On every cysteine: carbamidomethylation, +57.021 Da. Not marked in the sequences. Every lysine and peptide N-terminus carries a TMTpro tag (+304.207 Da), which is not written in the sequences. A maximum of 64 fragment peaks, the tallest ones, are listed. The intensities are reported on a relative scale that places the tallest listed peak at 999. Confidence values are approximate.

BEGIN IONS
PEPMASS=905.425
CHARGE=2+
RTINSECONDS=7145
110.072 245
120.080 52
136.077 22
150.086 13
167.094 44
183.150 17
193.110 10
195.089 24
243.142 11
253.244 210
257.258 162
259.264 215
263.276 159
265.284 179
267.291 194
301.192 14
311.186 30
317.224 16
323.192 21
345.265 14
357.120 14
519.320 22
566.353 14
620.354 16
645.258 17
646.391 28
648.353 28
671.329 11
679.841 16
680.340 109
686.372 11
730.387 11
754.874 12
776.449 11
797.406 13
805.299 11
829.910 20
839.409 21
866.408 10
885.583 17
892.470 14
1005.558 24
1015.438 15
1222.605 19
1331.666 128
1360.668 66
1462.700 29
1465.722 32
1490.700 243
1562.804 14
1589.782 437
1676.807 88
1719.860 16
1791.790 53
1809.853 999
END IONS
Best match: VDEFPLCGHMVSD - very high, 99%
Modifications: only the fixed ones; Calculated monoisotopic mass: 1808.8398 Da; Intensity explained: 56%; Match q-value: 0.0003; Order taken from the database: V1-D2
Identified fragments: 110.07 immonium H; 120.08 immonium F; 519.32 b2; 620.35 a3; 645.26 y6; 648.35 b3; 671.33 b9-H2O++; 680.34 b9++; 805.30 y7; 829.91 b12-H2O++; 892.47 b5; 1005.56 b6; 1015.44 y9; 1222.61 b8; 1490.70 b10; 1589.78 b11; 1676.81 b12; 1809.85 parent

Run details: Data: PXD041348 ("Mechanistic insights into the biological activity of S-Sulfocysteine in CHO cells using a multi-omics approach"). Sample origin: Cricetulus griseus. The proteins underwent trypsin digestion. Tandem mass spectra were obtained on timsTOF Pro.